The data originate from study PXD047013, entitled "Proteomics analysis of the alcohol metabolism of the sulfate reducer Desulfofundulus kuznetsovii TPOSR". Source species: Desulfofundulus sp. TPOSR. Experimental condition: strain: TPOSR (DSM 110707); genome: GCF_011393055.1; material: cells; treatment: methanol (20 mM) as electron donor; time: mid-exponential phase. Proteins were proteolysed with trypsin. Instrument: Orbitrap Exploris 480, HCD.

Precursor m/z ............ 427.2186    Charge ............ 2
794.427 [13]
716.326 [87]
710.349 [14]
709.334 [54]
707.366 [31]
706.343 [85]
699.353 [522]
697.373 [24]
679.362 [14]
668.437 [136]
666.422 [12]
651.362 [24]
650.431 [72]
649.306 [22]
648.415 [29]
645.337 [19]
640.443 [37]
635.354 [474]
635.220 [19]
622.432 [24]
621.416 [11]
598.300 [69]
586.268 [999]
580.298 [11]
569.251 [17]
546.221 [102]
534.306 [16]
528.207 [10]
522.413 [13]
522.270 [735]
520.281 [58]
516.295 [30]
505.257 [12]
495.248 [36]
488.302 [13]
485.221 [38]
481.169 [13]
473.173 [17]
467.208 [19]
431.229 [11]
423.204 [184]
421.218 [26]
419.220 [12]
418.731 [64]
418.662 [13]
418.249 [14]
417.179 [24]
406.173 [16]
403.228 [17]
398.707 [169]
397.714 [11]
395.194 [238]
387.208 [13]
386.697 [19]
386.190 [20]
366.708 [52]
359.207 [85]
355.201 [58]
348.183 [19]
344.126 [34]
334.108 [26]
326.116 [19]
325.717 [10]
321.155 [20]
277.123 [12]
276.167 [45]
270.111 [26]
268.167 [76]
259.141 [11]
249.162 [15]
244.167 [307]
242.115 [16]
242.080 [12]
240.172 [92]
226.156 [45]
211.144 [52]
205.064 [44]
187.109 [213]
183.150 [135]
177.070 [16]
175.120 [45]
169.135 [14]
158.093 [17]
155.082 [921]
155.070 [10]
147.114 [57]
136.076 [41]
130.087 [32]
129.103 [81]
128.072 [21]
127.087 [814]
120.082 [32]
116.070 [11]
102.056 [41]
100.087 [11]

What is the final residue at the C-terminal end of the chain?
Threonine, i.e. T.

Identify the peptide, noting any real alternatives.
GPIYM[Oxidation]RT
Reliability: confident

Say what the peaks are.
- y1-18, 102.056
- a2, 127.087
- immonium Y, 136.076
- b2, 155.082
- int PI-28, 183.150
- int PI, 211.144
- a3, 240.172
- y2-17, 259.141
- b3, 268.167
- y2, 276.167
- y3-64, 359.207
- y6-64(2+), 366.708
- y6(2+), 398.707
- y3-17, 406.173
- y3, 423.204
- b4, 431.229
- int YM[Oxidation]R, 467.208
- y4-64, 522.270
- int IYM[Oxidation]R, 580.298
- y4, 586.268
- y5-64, 635.354
- y5, 699.353

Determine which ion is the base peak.
m/z 586.268 is due to y4, that is, the last 4 residues (YMRT), charge 1+.

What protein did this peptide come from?
Adenylylsulfate reductase subunit A (SAMN02745219_03058, A0A1M6L506, Desulfofundulus thermosubterraneus), residues 315 to 321.

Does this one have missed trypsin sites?
Yes; the enzyme missed 1, after R6.